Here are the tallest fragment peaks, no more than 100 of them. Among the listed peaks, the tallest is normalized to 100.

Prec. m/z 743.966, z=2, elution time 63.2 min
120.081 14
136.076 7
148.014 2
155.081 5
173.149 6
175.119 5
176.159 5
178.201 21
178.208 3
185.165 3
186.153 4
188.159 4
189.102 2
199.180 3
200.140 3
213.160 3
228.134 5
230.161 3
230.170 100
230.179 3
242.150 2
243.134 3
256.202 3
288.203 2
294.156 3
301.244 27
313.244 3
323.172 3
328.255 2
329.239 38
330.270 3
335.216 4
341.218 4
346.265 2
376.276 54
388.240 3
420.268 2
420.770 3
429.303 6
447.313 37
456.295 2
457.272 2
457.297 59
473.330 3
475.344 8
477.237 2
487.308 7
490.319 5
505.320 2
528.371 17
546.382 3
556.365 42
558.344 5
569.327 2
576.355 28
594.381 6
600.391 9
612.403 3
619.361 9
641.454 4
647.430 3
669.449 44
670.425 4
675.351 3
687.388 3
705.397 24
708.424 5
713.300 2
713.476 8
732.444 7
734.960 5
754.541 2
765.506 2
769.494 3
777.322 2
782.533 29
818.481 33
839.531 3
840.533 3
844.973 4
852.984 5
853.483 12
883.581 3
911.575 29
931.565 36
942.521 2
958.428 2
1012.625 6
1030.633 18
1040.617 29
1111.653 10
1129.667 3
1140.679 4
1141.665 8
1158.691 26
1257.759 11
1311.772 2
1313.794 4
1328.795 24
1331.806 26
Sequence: [TMT6plex]-VQVLLEEAK[TMT6plex], probability 99%
Modifications: a TMT 6/10/11-plex tag on the N-terminus and a TMT 6/10/11-plex tag on K9 | Monoisotopic mass: 1485.9172 Da | Matched intensity: 70% | Cleavages seen: 8 of 8 | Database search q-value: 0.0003 | Protein match: Cysteine--tRNA ligase, cytoplasmic (Cars1, Q9ER72) | Location: 266-274 | Precursor neutral mass: 1485.917 Da
Identified fragments: 185.165 = int. VL-CO | 200.140 = int. QV-CO | 213.160 = int. VL | 228.134 = int. QV | 230.170 = whole tag | 243.134 = int. LE | 301.244 = a(1) | 329.239 = b(1) | 341.218 = int. QVL | 376.276 = y(1) | 429.303 = a(2) | 447.313 = y(2) | 457.297 = b(2) | 528.371 = a(3) | 556.365 = b(3) | 558.344 = y(3)-H2O | 576.355 = y(3) | 641.454 = a(4) | 669.449 = b(4) | 687.388 = y(4)-H2O | 705.397 = y(4) | 734.960 = precursor-H2O^2 | 754.541 = a(5) | 765.506 = b(5)-NH3 | 782.533 = b(5) | 818.481 = y(5) | 883.581 = a(6) | 911.575 = b(6) | 931.565 = y(6) | 1012.625 = y(7)-H2O | 1030.633 = y(7) | 1040.617 = b(7) | 1111.653 = b(8) | 1140.679 = y(8)-H2O | 1141.665 = y(8)-NH3 | 1158.691 = y(8)

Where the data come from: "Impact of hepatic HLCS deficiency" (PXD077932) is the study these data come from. The sample derives from Mus musculus. Recorded for this sample: run type: fraction series; material: liver; genotype: Hlcs floxed; time: 24 h fasted; tmt mix: eGFP-injected control and iCre-injected Hlcs liver knockout; fraction: 8. The digestion used trypsin. Spectra from Orbitrap Fusion Lumos, fragmentation method HCD.